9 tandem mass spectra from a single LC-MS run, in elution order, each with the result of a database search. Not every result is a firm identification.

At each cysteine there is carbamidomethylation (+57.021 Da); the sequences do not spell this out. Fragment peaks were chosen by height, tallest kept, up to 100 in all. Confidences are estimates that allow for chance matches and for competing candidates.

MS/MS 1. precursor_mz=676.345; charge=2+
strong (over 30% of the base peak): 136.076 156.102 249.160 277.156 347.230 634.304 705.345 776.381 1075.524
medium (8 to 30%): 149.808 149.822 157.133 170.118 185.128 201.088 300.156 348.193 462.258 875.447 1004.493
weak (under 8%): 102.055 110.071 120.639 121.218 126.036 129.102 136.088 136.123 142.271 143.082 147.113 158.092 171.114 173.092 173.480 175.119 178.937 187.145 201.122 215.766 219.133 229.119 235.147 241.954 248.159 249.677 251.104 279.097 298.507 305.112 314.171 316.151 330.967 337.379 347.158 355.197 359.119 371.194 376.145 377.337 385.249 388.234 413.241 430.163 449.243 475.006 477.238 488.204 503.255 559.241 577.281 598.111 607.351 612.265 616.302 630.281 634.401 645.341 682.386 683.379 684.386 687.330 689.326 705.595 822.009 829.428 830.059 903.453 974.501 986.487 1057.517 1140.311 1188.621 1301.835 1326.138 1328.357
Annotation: y1 = 147.113 | y2 = 347.230 | y3 = 462.258 | y4 = 577.281 | y5 = 634.304 | y6 = 705.345 | y7 = 776.381 | y8 = 875.447 | y9 = 1004.493 | y10 = 1075.524 | y11 = 1188.621 | b2 = 277.156 | b3 = 348.193 | b4 = 477.238 | y1-H2O = 129.102 | y5-H2O = 616.302 | y6-H2O = 687.330 | y9-H2O = 986.487 | y10-H2O = 1057.517 | a2 = 249.160 | a4 = 449.243 | internal AA = 143.082 | internal LA-CO = 157.133 | internal VA = 171.114 | internal AE-CO = 173.092 | internal LA = 185.128 | internal AE = 201.088 | internal EV-CO = 201.122 | internal EV = 229.119 | internal AEV = 300.156 | internal LAE = 314.171 | internal DK[+72.0211] = 316.151 | internal AGDD = 359.119 | internal AEVA = 371.194 | internal LAEV = 413.241 | internal GDDK[+72.0211] = 488.204 | immonium E = 102.055 | immonium Y = 136.076
Sequence: YLAEVAAGDDK[+72.0211]K
Assignment confidence: probable, 90%
Calculated monoisotopic mass: 1350.6667 Da; Intensity explained: 74%; Source protein: 14-3-3 protein zeta/delta (Ywhaz, P63101); Position in protein: 128-139; Residues the ladder does not order: none

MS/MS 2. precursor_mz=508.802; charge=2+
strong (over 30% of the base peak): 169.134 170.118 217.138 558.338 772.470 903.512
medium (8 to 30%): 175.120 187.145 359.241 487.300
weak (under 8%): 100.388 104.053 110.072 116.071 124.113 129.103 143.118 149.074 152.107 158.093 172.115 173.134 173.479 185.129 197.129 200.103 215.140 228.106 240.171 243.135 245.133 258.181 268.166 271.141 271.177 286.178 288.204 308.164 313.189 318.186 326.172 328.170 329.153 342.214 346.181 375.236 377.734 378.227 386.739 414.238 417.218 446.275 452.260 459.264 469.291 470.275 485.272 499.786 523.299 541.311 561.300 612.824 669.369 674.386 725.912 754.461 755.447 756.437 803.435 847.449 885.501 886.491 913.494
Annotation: y1 = 175.120 | y2 = 288.204 | y3 = 359.241 | y4 = 487.300 | y5 = 558.338 | y6 = 772.470 | y6++ = 386.739 | y7 = 903.512 | y7++ = 452.260 | b2 = 245.133 | b3 = 459.264 | y1-NH3 = 158.093 | y2-NH3 = 271.177 | y3-NH3 = 342.214 | y4-H2O = 469.291 | y4-NH3 = 470.275 | y5-NH3 = 541.311 | y6-NH3 = 755.447 | y6-NH3++ = 378.227 | y7-NH3 = 886.491 | a2 = 217.138 | internal AL = 185.129 | internal AQ = 200.103 | internal K[+86.0368]A-CO = 258.181 | internal AQA = 271.141 | internal K[+86.0368]A = 286.178 | internal QAL = 313.189 | internal MK[+86.0368]-CO = 318.186 | internal MK[+86.0368] = 346.181 | internal K[+86.0368]AQ = 414.238 | internal MK[+86.0368]A = 417.218 | internal K[+86.0368]AQA = 485.272 | immonium M = 104.053
Sequence: IMK[+86.0368]AQALR
Assignment confidence: probable, 90%
Calculated monoisotopic mass: 1015.5848 Da; Intensity explained: 68%; Residues the ladder does not order: none

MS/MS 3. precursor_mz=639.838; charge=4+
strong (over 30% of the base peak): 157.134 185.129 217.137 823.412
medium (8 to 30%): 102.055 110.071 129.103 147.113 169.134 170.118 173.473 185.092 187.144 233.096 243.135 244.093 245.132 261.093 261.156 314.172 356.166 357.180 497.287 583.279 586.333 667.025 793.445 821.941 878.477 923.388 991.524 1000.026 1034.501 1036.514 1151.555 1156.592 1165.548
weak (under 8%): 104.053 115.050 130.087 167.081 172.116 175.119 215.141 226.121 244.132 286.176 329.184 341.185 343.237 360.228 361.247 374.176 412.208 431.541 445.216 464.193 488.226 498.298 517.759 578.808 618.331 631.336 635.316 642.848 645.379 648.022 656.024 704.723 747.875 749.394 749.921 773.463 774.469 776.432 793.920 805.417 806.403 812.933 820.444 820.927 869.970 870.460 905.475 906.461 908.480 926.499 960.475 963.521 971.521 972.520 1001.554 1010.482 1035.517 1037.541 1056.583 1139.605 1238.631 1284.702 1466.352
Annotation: y1 = 147.113 | y2 = 261.156 | y3 = 360.228 | y4 = 497.287 | y7 = 823.412 | y7++ = 412.208 | y8 = 960.475 | y10 = 1156.592 | y10++ = 578.808 | y11 = 1284.702 | y11++ = 642.848 | y12++ = 749.921 | y13++ = 793.445 | y14++ = 821.941 | y15++ = 878.477 | y17++ = 971.521 | y17+++ = 648.022 | y18++ = 1000.026 | y18+++ = 667.025 | y19++ = 1056.583 | y19+++ = 704.723 | b2 = 185.129 | b3 = 314.172 | b4 = 445.216 | b14++ = 749.394 | y1-H2O = 129.103 | y1-NH3 = 130.087 | y2-NH3 = 244.132 | y7-H2O = 805.417 | y14-H2O++ = 812.933 | y15-NH3++ = 869.970 | y18-NH3++ = 991.524 | b21-H2O++ = 1139.605 | a2 = 157.134 | a3 = 286.176 | internal GG = 115.050 | internal IE-CO = 215.141 | internal ML-CO = 217.137 | internal EM-CO = 233.096 | internal IE = 243.135 | internal GGE = 244.093 | internal ML = 245.132 | internal EM = 261.093 | internal K[+86.0368]K = 343.237 | internal IEM-H2O = 356.166 | internal LGGE = 357.180 | internal IEM = 374.176 | internal HPND = 464.193 | immonium E = 102.055 | immonium M = 104.053 | immonium H = 110.071
Sequence: AIEMLGGELGSK[+86.0368]KPVHPNDHVNK
Assignment confidence: probable, 85%
Calculated monoisotopic mass: 2555.3166 Da; Intensity explained: 66%; Source protein: Fumarate hydratase, mitochondrial (Fh, P97807); Position in protein: 158-180; Residues the ladder does not order: A1-I2, G7-E8, P17-D19

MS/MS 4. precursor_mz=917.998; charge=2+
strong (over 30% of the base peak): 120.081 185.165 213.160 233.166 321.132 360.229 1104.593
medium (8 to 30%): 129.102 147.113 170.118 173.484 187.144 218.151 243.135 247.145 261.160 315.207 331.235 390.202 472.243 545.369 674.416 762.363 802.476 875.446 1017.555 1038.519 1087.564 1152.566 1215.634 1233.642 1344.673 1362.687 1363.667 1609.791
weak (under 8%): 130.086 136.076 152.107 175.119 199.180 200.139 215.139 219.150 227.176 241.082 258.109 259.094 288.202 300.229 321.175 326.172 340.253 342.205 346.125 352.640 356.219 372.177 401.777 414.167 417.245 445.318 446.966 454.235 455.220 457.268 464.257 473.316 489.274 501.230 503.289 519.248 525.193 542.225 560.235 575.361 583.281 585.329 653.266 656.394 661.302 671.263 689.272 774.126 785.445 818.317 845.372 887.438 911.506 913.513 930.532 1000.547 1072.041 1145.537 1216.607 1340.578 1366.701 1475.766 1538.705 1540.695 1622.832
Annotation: y1 = 147.113 | y2 = 218.151 | y3 = 331.235 | y4 = 545.369 | y5 = 674.416 | y6 = 802.476 | y7 = 930.532 | y8 = 1017.555 | y9 = 1104.593 | y10 = 1233.642 | y11 = 1362.687 | y12 = 1475.766 | y13 = 1622.832 | b2 = 213.160 | b3 = 360.229 | b4 = 473.316 | y1-H2O = 129.102 | y1-NH3 = 130.086 | y2-H2O = 200.139 | y5-H2O = 656.394 | y6-NH3 = 785.445 | y7-NH3 = 913.513 | y8-NH3 = 1000.547 | y9-NH3 = 1087.564 | y10-H2O = 1215.634 | y10-NH3 = 1216.607 | y11-H2O = 1344.673 | a2 = 185.165 | a4 = 445.318 | internal LE-CO = 215.139 | internal VF-CO = 219.150 | internal FL-CO = 233.166 | internal EE-H2O = 241.082 | internal LE = 243.135 | internal VF = 247.145 | internal QE = 258.109 | internal EE = 259.094 | internal FL = 261.160 | internal EES = 346.125 | internal LEE = 372.177 | internal FLE = 390.202 | internal QEK[+86.0368]-H2O = 454.235 | internal EK[+86.0368]L = 457.268 | internal QEK[+86.0368] = 472.243 | internal VFLE = 489.274 | internal FLEE = 519.248 | internal QEK[+86.0368]L = 585.329 | immonium F = 120.081
Sequence: IVFLEESSQQEK[+86.0368]LAK
Assignment confidence: probable, 90%
Calculated monoisotopic mass: 1833.9724 Da; Intensity explained: 65%; Residues the ladder does not order: I1-V2

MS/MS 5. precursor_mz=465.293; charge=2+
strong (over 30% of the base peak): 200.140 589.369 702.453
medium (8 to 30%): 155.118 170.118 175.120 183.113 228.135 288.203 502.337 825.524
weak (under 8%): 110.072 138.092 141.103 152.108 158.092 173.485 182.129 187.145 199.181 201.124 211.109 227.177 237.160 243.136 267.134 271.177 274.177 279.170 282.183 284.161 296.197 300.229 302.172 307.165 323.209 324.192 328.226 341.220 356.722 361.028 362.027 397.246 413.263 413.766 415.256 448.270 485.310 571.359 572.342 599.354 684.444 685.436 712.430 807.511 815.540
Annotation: y1 = 175.120 | y2 = 288.203 | y3 = 502.337 | y4 = 589.369 | y5 = 702.453 | y6 = 815.540 | b2 = 228.135 | b3 = 341.220 | y1-NH3 = 158.092 | y2-NH3 = 271.177 | y3-NH3 = 485.310 | y4-H2O = 571.359 | y4-NH3 = 572.342 | y5-H2O = 684.444 | b2-NH3 = 211.109 | b3-H2O = 323.209 | b3-NH3 = 324.192 | a2 = 200.140 | internal LS-H2O = 183.113 | internal LL-CO = 199.181 | internal LS = 201.124 | internal LL = 227.177 | internal SK[+86.0368]-CO = 274.177 | internal SK[+86.0368]-H2O = 284.161 | internal K[+86.0368]L-CO = 300.229 | internal SK[+86.0368] = 302.172 | internal K[+86.0368]L = 328.226 | internal LSK[+86.0368]-H2O = 397.246 | internal LSK[+86.0368] = 415.256
Sequence: NLLSK[+86.0368]LR
Assignment confidence: probable, 90%
Calculated monoisotopic mass: 928.5706 Da; Intensity explained: 80%; Source protein: Regulator of G-protein signaling 7-binding protein (Rgs7bp, Q8BQP9); Position in protein: 211-217; Residues the ladder does not order: none

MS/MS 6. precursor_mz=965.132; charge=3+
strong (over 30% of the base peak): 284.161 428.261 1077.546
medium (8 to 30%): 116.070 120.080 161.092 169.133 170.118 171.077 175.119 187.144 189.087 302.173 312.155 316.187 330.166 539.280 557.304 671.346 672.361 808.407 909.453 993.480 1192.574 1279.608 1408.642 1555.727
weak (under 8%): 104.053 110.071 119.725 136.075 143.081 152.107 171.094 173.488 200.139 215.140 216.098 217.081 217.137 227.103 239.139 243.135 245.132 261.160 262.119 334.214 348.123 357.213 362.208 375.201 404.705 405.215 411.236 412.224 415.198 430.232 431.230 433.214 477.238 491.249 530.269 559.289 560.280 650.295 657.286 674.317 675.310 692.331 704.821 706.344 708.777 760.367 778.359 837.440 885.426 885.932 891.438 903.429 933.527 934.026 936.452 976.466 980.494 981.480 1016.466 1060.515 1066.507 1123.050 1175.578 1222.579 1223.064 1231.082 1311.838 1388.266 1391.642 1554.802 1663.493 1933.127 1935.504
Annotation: y1 = 175.119 | y4 = 428.261 | y5 = 557.304 | y6 = 671.346 | y7 = 808.407 | y7++ = 404.705 | y9 = 980.494 | y10 = 1077.546 | y10++ = 539.280 | y11 = 1192.574 | y12 = 1279.608 | y13 = 1408.642 | y13++ = 704.821 | y14 = 1555.727 | y14++ = 778.359 | y15++ = 885.426 | y18++ = 1066.507 | y19++ = 1123.050 | y21++ = 1231.082 | b2 = 189.087 | b3 = 302.173 | b4 = 433.214 | b8 = 909.453 | y4-NH3 = 411.236 | y10-NH3 = 1060.515 | y10-H2O++ = 530.269 | y13-NH3 = 1391.642 | y21-NH3++ = 1222.579 | b2-H2O = 171.077 | b3-H2O = 284.161 | b4-H2O = 415.198 | b8-H2O = 891.438 | a2 = 161.092 | a4 = 405.215 | internal TL-CO = 187.144 | internal TL = 215.140 | internal NT = 216.098 | internal DT = 217.081 | internal LM-CO = 217.137 | internal EP = 227.103 | internal LM = 245.132 | internal LF = 261.160 | internal FN = 262.119 | internal DTL-H2O = 312.155 | internal TK[+86.0368] = 316.187 | internal DTL = 330.166 | internal K[+86.0368]F-CO = 334.214 | internal MDT = 348.123 | internal K[+86.0368]F = 362.208 | internal LFN = 375.201 | internal NTK[+86.0368] = 430.232 | internal DTLF = 477.238 | internal K[+86.0368]FE = 491.249 | immonium M = 104.053 | immonium H = 110.071 | immonium F = 120.080 | y15++ M+1 = 885.932
Sequence: STLMDTLFNTK[+86.0368]FESDPATHNEPGVR
Assignment confidence: probable, 90%
Calculated monoisotopic mass: 2892.3600 Da; Intensity explained: 75%; Source protein: Septin-11 (Septin11, Q8C1B7); Position in protein: 55-79; Residues the ladder does not order: S1-T2, D5-T6, N9-T10, A17-T18, P22-V24

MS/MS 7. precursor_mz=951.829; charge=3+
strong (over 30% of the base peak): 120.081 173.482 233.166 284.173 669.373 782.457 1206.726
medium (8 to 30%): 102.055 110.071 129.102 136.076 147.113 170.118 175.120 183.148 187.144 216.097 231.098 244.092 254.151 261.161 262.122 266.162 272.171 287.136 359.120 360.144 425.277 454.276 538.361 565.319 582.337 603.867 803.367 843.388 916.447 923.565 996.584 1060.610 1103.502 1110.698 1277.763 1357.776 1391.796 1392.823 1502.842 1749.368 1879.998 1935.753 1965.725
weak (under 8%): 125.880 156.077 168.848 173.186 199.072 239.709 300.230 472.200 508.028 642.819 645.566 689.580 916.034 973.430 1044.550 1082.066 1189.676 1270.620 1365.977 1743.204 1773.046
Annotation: y1 = 147.113 | y2 = 284.173 | y4 = 454.276 | y5 = 582.337 | y6 = 669.373 | y7 = 782.457 | y8 = 996.584 | y10 = 1206.726 | y10++ = 603.867 | y11 = 1277.763 | y12 = 1391.796 | b2 = 261.161 | y1-H2O = 129.102 | y2-H2O = 266.162 | y5-NH3 = 565.319 | y13-H2O = 1502.842 | b10-NH3 = 973.430 | a2 = 233.166 | internal SQ = 216.097 | internal TE = 231.098 | internal EN = 244.092 | internal FN = 262.122 | internal SQA = 287.136 | internal N[+0.9840]GAD = 359.120 | internal TEE = 360.144 | internal PLK[+86.0368] = 425.277 | internal PLK[+86.0368]L = 538.361 | immonium E = 102.055 | immonium H = 110.071 | immonium F = 120.081
Sequence: IFNN[+0.9840]GADLSGITEENAPLK[+86.0368]LSQAVHK
Assignment confidence: unlikely, 35%
Not ruled out: IFN[+0.9840]NGADLSGITEENAPLK[+86.0368]LSQAVHK (unlikely, 5%)

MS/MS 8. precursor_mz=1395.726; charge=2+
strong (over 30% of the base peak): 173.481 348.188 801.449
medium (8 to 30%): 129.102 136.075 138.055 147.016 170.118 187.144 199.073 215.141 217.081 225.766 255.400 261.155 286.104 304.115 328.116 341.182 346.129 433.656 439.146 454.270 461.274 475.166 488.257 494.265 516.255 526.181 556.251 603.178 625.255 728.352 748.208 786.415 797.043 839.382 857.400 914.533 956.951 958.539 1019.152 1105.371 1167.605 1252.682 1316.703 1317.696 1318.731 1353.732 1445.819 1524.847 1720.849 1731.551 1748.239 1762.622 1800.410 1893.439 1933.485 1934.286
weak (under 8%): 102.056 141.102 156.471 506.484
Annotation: y3 = 261.155 | y4 = 348.188 | y5 = 461.274 | y9 = 801.449 | y10 = 914.533 | y14 = 1316.703 | b3 = 346.129 | b4 = 475.166 | y1-H2O = 129.102 | b3-H2O = 328.116 | b8-H2O = 857.400 | a1 = 102.056 | internal SES-H2O = 286.104 | internal SES = 304.115 | internal PSGV = 341.182 | internal PSGVL = 454.270 | y14 M+1 = 1317.696
Sequence: EESESVLTLK[+86.0368]GLTPTGM[+15.9949]LPSGVLSGGK via the M+1 peak
Assignment confidence: possible, 40%

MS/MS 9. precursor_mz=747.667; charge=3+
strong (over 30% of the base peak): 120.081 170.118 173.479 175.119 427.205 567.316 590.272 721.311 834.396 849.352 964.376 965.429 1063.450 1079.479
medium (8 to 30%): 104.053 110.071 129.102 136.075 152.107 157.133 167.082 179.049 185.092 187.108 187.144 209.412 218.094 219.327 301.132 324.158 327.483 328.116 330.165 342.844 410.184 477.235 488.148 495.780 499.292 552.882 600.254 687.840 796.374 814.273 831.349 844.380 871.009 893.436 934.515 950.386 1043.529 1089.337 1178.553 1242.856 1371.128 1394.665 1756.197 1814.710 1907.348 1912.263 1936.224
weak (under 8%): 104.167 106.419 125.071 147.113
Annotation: no assignments
Sequence: unknown

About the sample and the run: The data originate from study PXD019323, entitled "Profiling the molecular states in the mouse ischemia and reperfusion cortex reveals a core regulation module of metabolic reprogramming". Sample origin: Mus musculus. Brain tissue lysed in 8 M urea, reduced, alkylated, trypsin digested; lactylpeptides enriched with pan anti-lactyllysine antibody beads; nanoLC (EASY-nLC 1000, 15 cm C18) on Q Exactive Plus, DDA top 12. enzyme=trypsin. Which instrument and fragmentation? Q Exactive Plus and HCD.